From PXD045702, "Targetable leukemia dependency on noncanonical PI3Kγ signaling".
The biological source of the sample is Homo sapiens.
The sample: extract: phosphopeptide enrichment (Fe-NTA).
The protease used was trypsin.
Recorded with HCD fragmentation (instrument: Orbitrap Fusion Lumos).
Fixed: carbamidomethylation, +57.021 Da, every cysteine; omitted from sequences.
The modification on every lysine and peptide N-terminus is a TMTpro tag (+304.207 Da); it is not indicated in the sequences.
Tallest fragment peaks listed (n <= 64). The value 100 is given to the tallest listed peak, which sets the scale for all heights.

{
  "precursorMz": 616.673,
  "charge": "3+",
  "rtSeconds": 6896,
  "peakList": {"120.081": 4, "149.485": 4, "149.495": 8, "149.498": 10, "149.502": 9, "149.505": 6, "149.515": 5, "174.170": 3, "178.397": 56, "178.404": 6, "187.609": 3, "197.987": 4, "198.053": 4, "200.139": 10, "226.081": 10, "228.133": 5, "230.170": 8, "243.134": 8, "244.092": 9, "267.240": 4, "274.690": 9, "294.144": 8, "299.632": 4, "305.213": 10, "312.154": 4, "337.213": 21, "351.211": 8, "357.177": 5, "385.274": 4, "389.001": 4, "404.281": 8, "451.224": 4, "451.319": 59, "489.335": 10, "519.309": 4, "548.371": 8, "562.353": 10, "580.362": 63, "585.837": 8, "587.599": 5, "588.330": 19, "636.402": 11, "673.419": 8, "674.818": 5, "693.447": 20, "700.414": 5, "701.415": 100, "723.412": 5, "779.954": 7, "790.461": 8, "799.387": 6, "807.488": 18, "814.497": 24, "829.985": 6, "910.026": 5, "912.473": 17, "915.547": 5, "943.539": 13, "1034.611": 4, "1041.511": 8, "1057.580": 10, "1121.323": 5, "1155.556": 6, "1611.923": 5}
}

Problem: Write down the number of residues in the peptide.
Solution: It contains 10 residues.

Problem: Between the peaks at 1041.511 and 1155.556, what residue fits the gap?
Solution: They sit 114.045 apart, and that matches asparagine (N) (residue mass 114.043).

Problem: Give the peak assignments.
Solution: b_4-H3PO4 701.415; y_2 580.362; y_1 451.319; b_5-H3PO4 814.497; y_3 693.447; b_3-H3PO4 588.330; y_4 807.488; b_5 912.473; b_6-H3PO4 943.539; y_2-H2O 562.353; b_7-H3PO4 1057.580; internal NL-CO 200.139; internal EN-H2O 226.081; tag ion 305.213; internal EN 244.092; y_4-NH3 790.461; b_6 1041.511; b_1 404.281; internal LE 243.134; b_4 799.387; b_7 1155.556; internal LEN 357.177; internal NL 228.133; b_2 519.309

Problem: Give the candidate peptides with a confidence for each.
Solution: VDS[+79.9663]LLENLEK
Posterior probability: 0.99

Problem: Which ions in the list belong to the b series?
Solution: b1, b2, b4, b5, b6 and b7.

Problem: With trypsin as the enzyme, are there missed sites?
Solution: No missed sites.

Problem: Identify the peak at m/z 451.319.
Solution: What appears at m/z 451.319 is y_1, namely the last residue (K), charge 1+.

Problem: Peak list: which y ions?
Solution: y1, y2, y3 and y4.